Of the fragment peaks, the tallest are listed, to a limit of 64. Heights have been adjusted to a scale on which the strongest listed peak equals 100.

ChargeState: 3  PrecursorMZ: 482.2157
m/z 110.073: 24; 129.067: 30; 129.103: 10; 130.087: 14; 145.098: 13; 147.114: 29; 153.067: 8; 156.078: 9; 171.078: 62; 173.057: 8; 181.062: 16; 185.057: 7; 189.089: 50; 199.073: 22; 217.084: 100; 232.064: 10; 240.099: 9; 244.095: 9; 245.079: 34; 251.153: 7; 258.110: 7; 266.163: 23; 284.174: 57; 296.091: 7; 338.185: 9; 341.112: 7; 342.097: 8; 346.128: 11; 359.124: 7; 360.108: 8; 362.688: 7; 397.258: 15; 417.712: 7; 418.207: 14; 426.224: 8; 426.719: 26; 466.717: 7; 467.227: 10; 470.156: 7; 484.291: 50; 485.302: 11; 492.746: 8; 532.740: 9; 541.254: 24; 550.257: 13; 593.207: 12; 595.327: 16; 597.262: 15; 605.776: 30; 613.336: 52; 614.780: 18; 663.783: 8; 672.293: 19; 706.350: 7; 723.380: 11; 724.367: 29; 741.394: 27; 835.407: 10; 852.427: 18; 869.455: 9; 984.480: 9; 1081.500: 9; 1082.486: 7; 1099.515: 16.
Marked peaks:
110.073 H immonium
129.103 y1-H2O
130.087 y1-NH3
147.114 y1
217.084 a2
240.099 internal QE-H2O
244.095 internal DQ
245.079 b2
251.153 internal LH
258.110 internal QE
266.163 y2-H2O
284.174 y2
338.185 internal SLH
346.128 a3
362.688 y6-NH3++
397.258 y3
426.224 y7-H2O++
426.719 y7-NH3++
467.227 internal ESLH
484.291 y4
492.746 y8++
595.327 y5-H2O
613.336 y5
723.380 y6-H2O
724.367 y6-NH3
741.394 y6
852.427 y7-NH3
869.455 y7
984.480 y8
Match: (+42.01)-SDESDQQESLHK
Probability: 99%
PTMs: acetylation on the N-terminus; Chemical formula: C57H89N17O27; Share of listed intensity explained: 55%; Backbone bonds with an ion: 9 of 11; Protein: Translation initiation factor eIF2B subunit beta (EIF2B2, P49770); Protein positions: 100-111

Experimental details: In terms of species, the sample is from Homo sapiens. The sample was digested using trypsin. Spectra were acquired by HCD fragmentation.